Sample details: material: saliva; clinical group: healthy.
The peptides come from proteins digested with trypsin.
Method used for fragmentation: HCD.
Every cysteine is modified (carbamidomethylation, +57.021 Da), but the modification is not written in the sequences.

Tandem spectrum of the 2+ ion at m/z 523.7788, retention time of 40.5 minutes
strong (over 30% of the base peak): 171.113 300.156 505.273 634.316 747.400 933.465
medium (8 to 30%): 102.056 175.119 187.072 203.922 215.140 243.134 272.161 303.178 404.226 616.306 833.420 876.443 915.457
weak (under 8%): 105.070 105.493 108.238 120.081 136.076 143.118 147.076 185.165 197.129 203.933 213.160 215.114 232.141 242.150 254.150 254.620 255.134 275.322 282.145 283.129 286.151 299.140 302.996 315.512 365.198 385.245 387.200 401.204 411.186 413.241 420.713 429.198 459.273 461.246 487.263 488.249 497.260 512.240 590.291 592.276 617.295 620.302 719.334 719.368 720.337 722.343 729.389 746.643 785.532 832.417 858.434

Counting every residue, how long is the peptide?
Peptide length = 10 residues.

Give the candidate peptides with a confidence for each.
LGELQ[Deamidated]TTAGR
Conf.: 99%

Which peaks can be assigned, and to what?
immonium E: 102.056
a(2): 143.118
b(2): 171.113
y(1): 175.119
internal GE: 187.072
y(2)-NH3: 215.114
internal EL-CO: 215.140
y(2): 232.141
internal EL: 243.134
a(3): 272.161
b(3)-H2O: 282.145
y(3)-NH3: 286.151
b(3): 300.156
y(3): 303.178
y(7)-H2O(2+): 365.198
a(4): 385.245
y(4)-NH3: 387.200
y(4): 404.226
b(4): 413.241
internal GELQ[Deamidated]: 429.198
y(5)-H2O: 487.263
y(5)-NH3: 488.249
y(5): 505.273
y(6)-H2O: 616.306
y(6)-NH3: 617.295
y(6): 634.316
y(7)-H2O: 729.389
y(7): 747.400
y(8)-H2O: 858.434
y(8): 876.443
y(9)-H2O: 915.457
y(9): 933.465

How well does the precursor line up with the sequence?
Calculated m/z: 523.7775; error: +2.5 ppm.

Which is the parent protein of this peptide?
Keratin, type II cytoskeletal 2 oral (KRT76, Q01546), residues 380 to 389; the same sequence is also encoded elsewhere (other genes: 1).